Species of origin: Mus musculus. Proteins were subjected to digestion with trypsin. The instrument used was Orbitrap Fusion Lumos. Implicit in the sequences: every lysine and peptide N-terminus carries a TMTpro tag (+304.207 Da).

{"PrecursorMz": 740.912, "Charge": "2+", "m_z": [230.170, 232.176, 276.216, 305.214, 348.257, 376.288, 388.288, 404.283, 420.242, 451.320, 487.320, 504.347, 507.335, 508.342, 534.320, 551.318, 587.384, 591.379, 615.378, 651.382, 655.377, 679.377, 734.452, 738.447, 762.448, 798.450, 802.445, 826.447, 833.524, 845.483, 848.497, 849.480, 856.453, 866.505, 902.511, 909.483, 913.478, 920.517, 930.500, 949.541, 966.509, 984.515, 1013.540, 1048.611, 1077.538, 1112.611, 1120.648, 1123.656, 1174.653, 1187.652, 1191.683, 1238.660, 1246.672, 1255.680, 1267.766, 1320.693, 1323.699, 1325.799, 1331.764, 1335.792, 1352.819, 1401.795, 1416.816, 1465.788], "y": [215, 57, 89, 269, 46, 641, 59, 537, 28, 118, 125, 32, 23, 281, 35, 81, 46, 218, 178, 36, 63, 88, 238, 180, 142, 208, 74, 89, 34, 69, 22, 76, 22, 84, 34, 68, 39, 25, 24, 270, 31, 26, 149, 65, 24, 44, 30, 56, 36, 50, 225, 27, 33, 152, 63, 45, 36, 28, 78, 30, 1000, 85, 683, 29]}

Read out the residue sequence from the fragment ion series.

Converting the precursor at m/z 740.912 (2+) to neutral mass gives 1479.809 Da.

Reading from the C-terminal end, the y series starts at water plus a proton (19.018):
y1 451.320: +432.302 = K(+304.21)
y2 508.342: +57.022 = G
y3 655.377: +147.035 = M(+15.99)
y4 802.445: +147.068 = F
y5 930.500: +128.055 = Q
y6 1077.538: +147.038 = M(+15.99)
Taking the last y ion from MH+ leaves 403.28 = V with the terminal +304.21

Stepping through the b ions from the N-terminus, beginning from a proton (1.007):
b1 404.283: +403.276 = V with the terminal +304.21
b2 551.318: +147.035 = M(+15.99)
b3 679.377: +128.059 = Q
b4 826.447: +147.070 = F
What remains between the final b ion and the whole peptide (MH+, less water)? 636.36 = unidentified residues

With a calculated mass of 1479.807 Da, VM(ox)QFM(ox)GK is the matched peptide.

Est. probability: 99%
Peak assignments: y1 451.32; y2 508.34; y3 655.38; y4 802.45; y5 930.50; y6 1077.54; b1 404.28; b2 551.32; b3 679.38; b4 826.45; y3-CH4SO 591.38; y4-CH4SO 738.45; y5-CH4SO 866.51; y5-NH3 913.48; y6-CH4SO 1013.54; b2-CH4SO 487.32; b3-CH4SO 615.38; b4-CH4SO 762.45; b5-CH4SO 909.48; b6-CH4SO 966.51; a1 376.29; a3 651.38; a4 798.45; cleaved tag 305.21